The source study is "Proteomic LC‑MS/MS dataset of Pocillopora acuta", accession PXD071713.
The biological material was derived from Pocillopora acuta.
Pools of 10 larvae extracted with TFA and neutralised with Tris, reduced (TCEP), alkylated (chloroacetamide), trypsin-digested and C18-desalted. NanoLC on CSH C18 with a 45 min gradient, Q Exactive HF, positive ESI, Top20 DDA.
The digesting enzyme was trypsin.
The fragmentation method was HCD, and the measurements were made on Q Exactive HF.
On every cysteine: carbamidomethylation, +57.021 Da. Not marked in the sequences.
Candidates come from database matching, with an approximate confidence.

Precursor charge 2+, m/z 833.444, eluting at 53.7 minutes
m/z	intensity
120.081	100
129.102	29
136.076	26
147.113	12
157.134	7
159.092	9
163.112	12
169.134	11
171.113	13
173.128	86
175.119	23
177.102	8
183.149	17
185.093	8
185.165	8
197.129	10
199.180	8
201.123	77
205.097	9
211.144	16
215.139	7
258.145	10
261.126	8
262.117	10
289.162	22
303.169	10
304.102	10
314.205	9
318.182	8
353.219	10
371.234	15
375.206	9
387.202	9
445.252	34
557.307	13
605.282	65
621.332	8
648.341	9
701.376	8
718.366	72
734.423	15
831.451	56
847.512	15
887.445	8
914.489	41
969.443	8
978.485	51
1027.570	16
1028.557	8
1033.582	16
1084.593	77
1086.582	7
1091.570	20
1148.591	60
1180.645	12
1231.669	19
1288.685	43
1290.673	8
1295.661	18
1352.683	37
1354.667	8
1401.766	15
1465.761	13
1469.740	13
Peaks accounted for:
imm. F 120.081
a2 173.128
b2 201.123
y10-64 1084.593
y6 718.366
y5 605.282
y10 1148.591
y7 831.451
y8 978.485
y12-64 1288.685
y8-64 914.489
y12 1352.683
y4 445.252
y1 175.119
y2 289.162
y9 1091.570
y11-64 1231.669
y11 1295.661
y9-64 1027.570
y13-64 1401.766
y13 1465.761
internal LG 171.113
b6-18 557.307
internal GFG 262.117
b4-18 353.219
internal LGFG 375.206
internal GF 205.097
b3 314.205
internal GF-28 177.102
internal LGF 318.182
internal LM(ox) 261.126
Interpretation: SILGFGLM(ox)ILCGVNR [0.99]
Modifications: oxidation on M8
Explained intensity: 73%
Observed mass: 1664.873 Da
Order not shown by the fragments: S1-I2, G12-V13